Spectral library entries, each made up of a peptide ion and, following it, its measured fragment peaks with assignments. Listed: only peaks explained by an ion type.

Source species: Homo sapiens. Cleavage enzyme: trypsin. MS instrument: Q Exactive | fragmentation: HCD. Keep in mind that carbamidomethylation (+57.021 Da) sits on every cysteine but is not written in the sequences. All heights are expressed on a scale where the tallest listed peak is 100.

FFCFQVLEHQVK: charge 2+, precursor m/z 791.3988
> 246.182:17 y2
> 267.150:100 a2
> 295.144:46 b2
> 356.230:18 y3-18
> 357.216:30 y3-17
> 365.196:14 int HQV
> 380.194:23 int LEH
> 395.169:21 int EHQ
> 436.164:44 int CFQ
> 455.175:49 b3
> 508.253:28 int LEHQ
> 511.301:52 y4
> 535.232:14 int CFQV
> 640.342:34 y5
> 718.353:24 b11^2
> 852.499:23 y7
> 963.531:21 y8-17
> 1127.621:20 y9
> 1287.658:17 y10
Match probability: 99%